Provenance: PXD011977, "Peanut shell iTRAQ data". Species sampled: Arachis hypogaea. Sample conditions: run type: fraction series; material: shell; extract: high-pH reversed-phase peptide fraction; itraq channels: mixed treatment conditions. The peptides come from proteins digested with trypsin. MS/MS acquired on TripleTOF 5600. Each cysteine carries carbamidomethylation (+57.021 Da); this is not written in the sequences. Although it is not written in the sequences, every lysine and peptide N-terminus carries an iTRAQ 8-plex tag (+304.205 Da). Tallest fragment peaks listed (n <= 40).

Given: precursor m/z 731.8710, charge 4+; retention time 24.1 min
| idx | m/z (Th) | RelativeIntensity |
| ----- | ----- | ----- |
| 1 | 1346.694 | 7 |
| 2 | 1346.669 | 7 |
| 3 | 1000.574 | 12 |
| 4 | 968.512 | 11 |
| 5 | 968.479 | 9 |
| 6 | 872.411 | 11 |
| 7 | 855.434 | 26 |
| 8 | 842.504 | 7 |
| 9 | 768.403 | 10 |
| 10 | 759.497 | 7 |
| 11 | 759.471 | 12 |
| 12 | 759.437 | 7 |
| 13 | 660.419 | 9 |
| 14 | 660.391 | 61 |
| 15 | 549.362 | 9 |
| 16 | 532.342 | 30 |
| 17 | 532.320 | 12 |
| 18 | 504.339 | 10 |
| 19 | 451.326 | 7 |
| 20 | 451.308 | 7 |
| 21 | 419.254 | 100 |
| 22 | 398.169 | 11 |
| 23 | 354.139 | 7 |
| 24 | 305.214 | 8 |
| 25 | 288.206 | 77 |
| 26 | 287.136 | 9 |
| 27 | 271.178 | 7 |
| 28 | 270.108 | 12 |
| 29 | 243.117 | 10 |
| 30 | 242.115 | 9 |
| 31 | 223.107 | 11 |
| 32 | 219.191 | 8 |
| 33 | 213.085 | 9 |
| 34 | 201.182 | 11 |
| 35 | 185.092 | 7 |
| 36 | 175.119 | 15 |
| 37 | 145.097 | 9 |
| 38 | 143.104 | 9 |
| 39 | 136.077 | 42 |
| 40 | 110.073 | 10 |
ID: NLQVTASYPDGQSYQLSHEVDLR
Confidence: confident, 99%
Molecular formula: C120[13C]7H198N35[15N]O43
Monoisotopic mass: 2923.4619 Da
Error: -2.4 ppm
Intensity explained: 75%
Bond coverage: 11 of 22
From protein: Mannose glucose binding lectin (Q5UIQ0)
Location: 98-120
Taxon: Arachis hypogaea
Interpreted peaks: 110.073 -> H immonium; 136.077 -> Y immonium; 175.119 -> y1; 270.108 -> int. PDG; 271.178 -> y2-NH3; 288.206 -> y2; 305.214 -> whole tag; 354.139 -> int. SHE; 398.169 -> int. PDGQ; 419.254 -> b1; 504.339 -> a2; 532.342 -> b2; 660.391 -> b3; 759.471 -> b4; 768.403 -> y6; 842.504 -> b5-H2O; 855.434 -> y7; 872.411 -> y15(2+); 968.512 -> y8; 1000.574 -> b7-H2O; 1346.669 -> y11